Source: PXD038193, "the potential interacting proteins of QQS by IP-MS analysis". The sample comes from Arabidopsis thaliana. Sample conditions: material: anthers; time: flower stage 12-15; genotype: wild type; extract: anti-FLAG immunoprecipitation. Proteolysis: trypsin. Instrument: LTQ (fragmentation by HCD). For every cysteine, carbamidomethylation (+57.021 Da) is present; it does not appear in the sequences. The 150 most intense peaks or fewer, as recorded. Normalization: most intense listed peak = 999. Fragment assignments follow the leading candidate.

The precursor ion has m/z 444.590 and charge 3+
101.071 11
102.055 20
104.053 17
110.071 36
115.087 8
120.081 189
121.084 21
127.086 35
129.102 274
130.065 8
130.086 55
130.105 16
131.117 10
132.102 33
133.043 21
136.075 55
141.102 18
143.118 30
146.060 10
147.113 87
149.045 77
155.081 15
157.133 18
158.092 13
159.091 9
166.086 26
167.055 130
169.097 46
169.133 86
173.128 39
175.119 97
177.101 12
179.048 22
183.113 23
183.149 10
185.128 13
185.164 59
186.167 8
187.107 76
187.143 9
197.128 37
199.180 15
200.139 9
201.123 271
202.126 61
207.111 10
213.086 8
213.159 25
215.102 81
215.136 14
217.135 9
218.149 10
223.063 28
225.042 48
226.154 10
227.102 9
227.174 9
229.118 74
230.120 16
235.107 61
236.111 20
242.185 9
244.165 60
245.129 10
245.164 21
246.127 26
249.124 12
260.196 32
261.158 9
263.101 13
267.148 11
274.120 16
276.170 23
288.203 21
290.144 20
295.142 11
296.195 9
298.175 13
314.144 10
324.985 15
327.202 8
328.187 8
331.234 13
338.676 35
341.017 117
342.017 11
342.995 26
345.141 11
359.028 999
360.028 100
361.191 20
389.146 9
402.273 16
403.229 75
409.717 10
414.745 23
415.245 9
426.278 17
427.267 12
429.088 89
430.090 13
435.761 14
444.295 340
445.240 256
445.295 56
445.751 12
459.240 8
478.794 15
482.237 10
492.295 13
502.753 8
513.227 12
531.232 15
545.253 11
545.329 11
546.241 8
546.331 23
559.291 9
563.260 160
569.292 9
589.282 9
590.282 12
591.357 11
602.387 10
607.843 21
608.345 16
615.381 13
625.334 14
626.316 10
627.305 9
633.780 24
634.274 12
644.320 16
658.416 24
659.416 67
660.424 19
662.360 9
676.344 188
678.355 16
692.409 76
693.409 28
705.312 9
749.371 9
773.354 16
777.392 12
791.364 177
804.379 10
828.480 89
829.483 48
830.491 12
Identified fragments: 147.113 [y1 +K]; 260.196 [y2 +L]; 331.234 [y3 +A]; 402.273 [y4 +A]; 602.387 [y6 +SI]; 828.480 [y8 +PE]; 414.745 [y8 2+]; 478.794 [y9 2+ +K]; 229.118 [b2 +VE]; 129.102 [y1-H2O]; 130.086 [y1-NH3]; 242.185 [y2-H2O]; 607.843 [y11-H2O 2+]; 201.123 [a2]; 102.055 [immonium E]; 120.081 [immonium F]; 121.084 [immonium F isotope]; 130.105 [y1-H2O isotope]; 202.126 [a2 isotope]; 230.120 [b2 isotope]; 415.245 [y8 2+ isotope]; 608.345 [y11-H2O 2+ isotope]; 829.483 [y8 isotope]; 830.491 [y8 2nd isotope]
Candidate sequences:
- VEFKPESIAALK (confidence 0.99)
Modifications: none
Calculated mass: 1330.7497 Da
Cleavages seen: 8 of 11
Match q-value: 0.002
Neutral mass: 1330.748 Da
Order taken from the database: V1-E2, P5-E6, S7-I8